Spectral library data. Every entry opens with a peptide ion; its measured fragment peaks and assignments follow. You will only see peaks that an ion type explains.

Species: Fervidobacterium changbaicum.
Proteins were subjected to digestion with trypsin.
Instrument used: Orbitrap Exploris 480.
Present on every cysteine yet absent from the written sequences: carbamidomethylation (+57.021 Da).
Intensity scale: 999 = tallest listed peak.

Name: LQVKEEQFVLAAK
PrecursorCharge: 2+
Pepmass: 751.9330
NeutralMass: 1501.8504
Mz: [120.08, 129.10, 130.09, 147.11, 200.14, 201.12, 218.15, 225.12, 228.17, 242.15, 289.19, 341.22, 402.27, 501.34, 501.77, 581.83, 598.36, 631.36, 631.86, 648.41, 686.38, 686.88, 695.39, 727.39, 855.45, 905.51, 1002.52, 1016.53, 1034.55, 1101.60, 1162.65, 1214.67, 1261.72]
intensity: [276, 679, 90, 360, 103, 46, 276, 105, 158, 999, 316, 158, 214, 61, 70, 109, 66, 86, 90, 72, 122, 134, 62, 57, 116, 142, 174, 91, 408, 139, 336, 70, 297]
ann: ["imm. F", "y1-H2O", "y1-NH3", "y1", "y2-H2O", "y2-NH3", "y2", "b2-NH3", "VK internal", "b2", "y3", "b3", "y4", "y5", "b8^2", "y10^2", "b5", "y11^2", "y11^2+i", "y6", "y12-H2O^2", "y12-NH3^2", "y12^2", "b6", "b7", "y8", "b8", "y9-H2O", "y9", "b9", "y10", "b10", "y11"]
Assignment confidence: 99%

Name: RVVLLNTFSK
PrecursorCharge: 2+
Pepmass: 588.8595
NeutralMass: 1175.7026
Mz: [120.08, 129.10, 130.09, 147.11, 198.09, 216.10, 216.13, 228.14, 234.15, 291.21, 355.25, 381.21, 389.75, 398.76, 468.33, 579.85, 580.35, 581.42, 678.42, 695.46, 768.51, 778.50, 796.50, 943.57, 1002.61, 1030.61]
intensity: [999, 679, 269, 426, 78, 60, 186, 43, 640, 49, 54, 135, 196, 77, 197, 143, 171, 277, 63, 473, 153, 214, 496, 331, 146, 213]
ann: ["imm. F", "y1-H2O", "y1-NH3", "y1", "NT-H2O internal", "NT internal", "y2-H2O", "LN internal", "y2", "b5^2", "b3", "y3", "b7-H2O^2", "b7^2", "b4", "precursor-H2O^2", "precursor-NH3^2", "b5", "b6-NH3", "b6", "a7", "b7-H2O", "b7", "b8", "a9", "b9"]
Assignment confidence: 99%

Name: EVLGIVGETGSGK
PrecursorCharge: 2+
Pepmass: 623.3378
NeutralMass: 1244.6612
Mz: [129.10, 201.12, 211.11, 229.12, 284.20, 324.19, 348.19, 381.22, 399.22, 449.24, 635.30, 734.37, 904.47, 1017.56]
intensity: [442, 999, 252, 757, 154, 285, 201, 262, 194, 362, 962, 770, 572, 245]
ann: ["y1-H2O", "a2", "b2-H2O", "b2", "LGI internal", "b3-H2O", "y4", "b4-H2O", "b4", "y5", "y7", "y8", "y10", "y11"]
Assignment confidence: 99%

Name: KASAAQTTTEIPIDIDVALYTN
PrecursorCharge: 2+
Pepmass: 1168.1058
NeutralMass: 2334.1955
Mz: [133.06, 136.08, 183.15, 211.14, 215.10, 216.10, 217.08, 234.11, 237.12, 265.12, 277.15, 286.14, 326.17, 379.16, 397.17, 399.22, 429.24, 439.25, 492.25, 510.26, 554.28, 557.30, 600.32, 653.35, 714.37, 741.39, 759.40, 770.91, 828.43, 842.43, 860.44, 913.48, 913.98, 971.48, 989.49, 1084.55, 1102.57, 1312.70, 1427.74]
intensity: [66, 85, 56, 46, 30, 45, 29, 153, 53, 102, 43, 55, 272, 81, 84, 44, 61, 101, 37, 34, 436, 31, 59, 104, 78, 37, 36, 35, 177, 45, 65, 30, 57, 38, 220, 116, 999, 53, 79]
ann: ["y1", "imm. Y", "IP-CO internal", "IP internal", "DV internal", "y2-H2O", "y2-NH3", "y2", "YT-CO internal", "YT internal", "LY internal", "DVA internal", "PID internal", "y3-H2O", "y3", "IDVA internal", "b5", "IPID internal", "y4-H2O", "y4", "PIDID internal", "b6", "b12^2", "PIDIDV internal", "b14^2", "b8-H2O", "b8", "b15^2", "b16^2", "b9-H2O", "b9", "b18^2", "b18^2+i", "b10-H2O", "b10", "b11-H2O", "b11", "b13", "b14"]
Assignment confidence: 99%